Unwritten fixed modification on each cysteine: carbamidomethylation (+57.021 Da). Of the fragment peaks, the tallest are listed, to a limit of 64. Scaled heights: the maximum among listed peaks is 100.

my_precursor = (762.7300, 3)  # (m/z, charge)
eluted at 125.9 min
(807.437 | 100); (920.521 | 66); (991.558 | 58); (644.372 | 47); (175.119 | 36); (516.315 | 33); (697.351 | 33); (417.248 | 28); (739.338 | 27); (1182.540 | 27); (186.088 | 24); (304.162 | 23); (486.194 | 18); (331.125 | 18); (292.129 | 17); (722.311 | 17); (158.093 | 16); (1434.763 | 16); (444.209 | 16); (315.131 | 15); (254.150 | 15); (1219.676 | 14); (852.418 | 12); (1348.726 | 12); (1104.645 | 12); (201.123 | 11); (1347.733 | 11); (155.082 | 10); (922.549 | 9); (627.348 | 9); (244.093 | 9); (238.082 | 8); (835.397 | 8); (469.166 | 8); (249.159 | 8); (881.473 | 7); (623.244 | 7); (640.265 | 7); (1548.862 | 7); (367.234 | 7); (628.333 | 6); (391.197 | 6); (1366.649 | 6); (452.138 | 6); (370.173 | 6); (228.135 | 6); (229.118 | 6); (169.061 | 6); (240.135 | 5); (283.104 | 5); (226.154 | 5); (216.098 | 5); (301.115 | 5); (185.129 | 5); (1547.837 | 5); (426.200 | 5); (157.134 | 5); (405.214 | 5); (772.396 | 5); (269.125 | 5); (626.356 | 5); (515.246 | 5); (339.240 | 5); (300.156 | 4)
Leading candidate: NAEGNPGVLSGADLALYQVIER
Estimated confidence: very high, 99%
Other possibilities: none
PTMs: none
Error: +1.3 ppm
Cleavages seen: 17 of 21
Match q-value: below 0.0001
Protein match: Glutathione hydrolase proenzyme (ggt, Q5LVR7)
Taxon: Ruegeria pomeroyi
Residues the ladder does not order: N1-A2, G4-N5, P6-G7, G11-A12
Interpreted peaks: 155.082 -> int(PG), 157.134 -> int(LA-CO), 158.093 -> a2, 169.061 -> b2-NH3, 175.119 -> y1, 185.129 -> int(LA), 186.088 -> b2, 201.123 -> int(LS), 216.098 -> int(SGA), 228.135 -> int(QV), 229.118 -> int(DL), 244.093 -> int(GAD), 254.150 -> int(PGV), 269.125 -> int(GNP), 283.104 -> int(EGN-H2O), 292.129 -> int(YQ), 300.156 -> int(ADL), 301.115 -> int(EGN), 304.162 -> y2, 315.131 -> b3, 331.125 -> int(SGAD), 367.234 -> int(PGVL), 391.197 -> int(YQV), 405.214 -> int(LYQ), 417.248 -> y3, 469.166 -> b5-NH3, 486.194 -> b5, 516.315 -> y4, 623.244 -> b7-NH3, 626.356 -> y5-H2O, 627.348 -> y5-NH3, 640.265 -> b7, 644.372 -> y5, 722.311 -> b8-NH3, 739.338 -> b8, 807.437 -> y6, 835.397 -> b9-NH3, 852.418 -> b9, 920.521 -> y7, 991.558 -> y8, 1104.645 -> y9, 1182.540 -> b13, 1219.676 -> y10, 1347.733 -> y12, 1348.726 -> y12 M+1, 1434.763 -> y13, 1547.837 -> y14

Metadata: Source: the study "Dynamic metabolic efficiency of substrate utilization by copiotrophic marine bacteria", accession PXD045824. The study covers Alteromonas macleodii and Ruegeria pomeroyi DSS-3. Experimental condition: strain: DSS-3; material: cells; medium: acetate. Proteolysis: trypsin. For these measurements the instrument was Orbitrap Fusion.